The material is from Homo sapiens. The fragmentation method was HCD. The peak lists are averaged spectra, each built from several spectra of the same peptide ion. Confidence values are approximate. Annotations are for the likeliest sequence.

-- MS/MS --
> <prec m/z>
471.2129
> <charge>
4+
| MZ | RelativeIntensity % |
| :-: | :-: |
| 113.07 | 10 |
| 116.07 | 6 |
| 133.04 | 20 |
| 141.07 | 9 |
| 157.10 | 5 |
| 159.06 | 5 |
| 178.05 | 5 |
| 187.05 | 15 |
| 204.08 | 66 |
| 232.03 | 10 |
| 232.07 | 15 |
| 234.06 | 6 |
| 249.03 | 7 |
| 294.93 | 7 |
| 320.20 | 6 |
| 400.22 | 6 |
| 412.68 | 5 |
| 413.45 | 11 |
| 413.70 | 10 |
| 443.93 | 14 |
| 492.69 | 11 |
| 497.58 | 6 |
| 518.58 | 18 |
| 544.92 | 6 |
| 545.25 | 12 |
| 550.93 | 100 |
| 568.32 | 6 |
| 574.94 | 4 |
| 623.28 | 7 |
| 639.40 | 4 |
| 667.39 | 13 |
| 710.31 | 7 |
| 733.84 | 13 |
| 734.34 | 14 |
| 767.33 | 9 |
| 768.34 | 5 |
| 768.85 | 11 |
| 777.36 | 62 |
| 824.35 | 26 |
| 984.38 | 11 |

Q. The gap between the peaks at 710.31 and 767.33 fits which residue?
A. Taking the difference yields 57.02, in agreement with glycine (G), residue mass 57.02.

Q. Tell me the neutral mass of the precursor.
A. Applying (m/z − 1.00728) × 4 yields 1880.822 Da.

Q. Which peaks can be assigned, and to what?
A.
623.28,y4
710.31,y5
767.33,y6
824.35,y7
412.68,y7^2
984.38,y8
492.69,y8^2
733.84,y13^2
777.36,y14^2
518.58,y14^3
550.93,y15^3
413.45,y15^4
232.07,b2
768.85,y14-NH3^2
133.04,a1
204.08,a2
157.10,VG internal
568.32,PSARVG internal
413.70,y15^4 13C
734.34,y13^2 13C
768.34,y6 13C

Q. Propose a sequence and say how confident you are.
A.
1) C[Carbamidomethyl]APSARVGVC[Carbamidomethyl]GGSC[Carbamidomethyl]KRC[Carbamidomethyl], probability 99%